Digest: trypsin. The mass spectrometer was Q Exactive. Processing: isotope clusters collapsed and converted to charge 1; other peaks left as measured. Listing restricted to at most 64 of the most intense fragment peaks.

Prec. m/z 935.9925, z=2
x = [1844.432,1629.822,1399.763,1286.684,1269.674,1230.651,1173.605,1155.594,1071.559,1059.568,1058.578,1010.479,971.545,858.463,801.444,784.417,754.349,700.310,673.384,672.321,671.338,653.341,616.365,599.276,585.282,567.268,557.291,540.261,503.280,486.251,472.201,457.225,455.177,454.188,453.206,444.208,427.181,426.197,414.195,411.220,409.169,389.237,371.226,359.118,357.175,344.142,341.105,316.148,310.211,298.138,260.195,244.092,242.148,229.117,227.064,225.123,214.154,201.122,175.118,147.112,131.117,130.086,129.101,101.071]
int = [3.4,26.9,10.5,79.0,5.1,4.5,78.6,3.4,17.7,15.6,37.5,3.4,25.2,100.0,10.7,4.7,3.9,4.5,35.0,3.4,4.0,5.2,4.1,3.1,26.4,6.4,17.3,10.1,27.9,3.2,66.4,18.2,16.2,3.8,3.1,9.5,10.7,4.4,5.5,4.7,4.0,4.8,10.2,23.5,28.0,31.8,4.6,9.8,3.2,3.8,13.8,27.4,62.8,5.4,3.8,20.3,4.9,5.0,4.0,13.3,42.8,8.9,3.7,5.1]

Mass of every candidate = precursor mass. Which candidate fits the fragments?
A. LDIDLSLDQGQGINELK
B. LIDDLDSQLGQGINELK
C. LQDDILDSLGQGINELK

Candidate C. Per candidate, the matched b and y ions number 10 for A, 10 for B and 18 for C.

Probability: 99%
Peak labels: 101.07 = immonium Q; 129.10 = y1-H2O; 130.09 = y1-NH3; 147.11 = y1; 201.12 = SL internal; 214.15 = a2; 225.12 = b2-NH3; 229.12 = DI internal; 242.15 = b2; 244.09 = QD internal; 260.20 = y2; 298.14 = LDS-H2O internal; 316.15 = LDS internal; 344.14 = DDI internal; 357.18 = b3; 359.12 = QDD internal; 371.23 = y3-H2O; 389.24 = y3; 414.20 = GINE internal; 444.21 = a4; 454.19 = b4-H2O; 455.18 = b4-NH3; 457.23 = DDIL internal; 472.20 = b4; 486.25 = y4-NH3; 503.28 = y4; 557.29 = a5; 567.27 = b5-H2O; 585.28 = b5; 616.37 = y5; 673.38 = y6; 784.42 = y7-NH3; 801.44 = y7; 858.46 = y8; 971.55 = y9; 1058.58 = y10; 1155.59 = y11-H2O; 1173.61 = y11; 1286.68 = y12; 1399.76 = y13; 1629.82 = y15